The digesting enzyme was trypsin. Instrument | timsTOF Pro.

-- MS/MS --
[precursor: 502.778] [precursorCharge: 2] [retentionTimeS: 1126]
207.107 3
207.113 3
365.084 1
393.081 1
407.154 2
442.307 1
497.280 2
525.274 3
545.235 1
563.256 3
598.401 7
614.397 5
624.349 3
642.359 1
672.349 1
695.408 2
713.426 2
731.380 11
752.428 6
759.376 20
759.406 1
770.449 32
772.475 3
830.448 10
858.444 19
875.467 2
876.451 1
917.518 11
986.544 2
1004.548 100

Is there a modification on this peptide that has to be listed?
No, none to report.

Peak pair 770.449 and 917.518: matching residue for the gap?
They sit 147.069 apart, and that matches phenylalanine (F) (residue mass 147.068).

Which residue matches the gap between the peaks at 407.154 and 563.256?
Gap of 156.102 observed, consistent with residue mass 156.101 for arginine (R).

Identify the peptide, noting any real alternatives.
1) SFGDRPVVK (near certain)

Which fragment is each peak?
- 207.113: a2
- 407.154: b4
- 563.256: b5
- 598.401: y5
- 713.426: y6
- 731.380: a7
- 759.376: b7
- 770.449: y7
- 830.448: a8
- 858.444: b8
- 917.518: y8
- 1004.548: parent

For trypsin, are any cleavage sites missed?
It has none.

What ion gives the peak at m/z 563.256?
The signal at m/z 563.256 is annotated b5: the first 5 residues (SFGDR), charge 1+.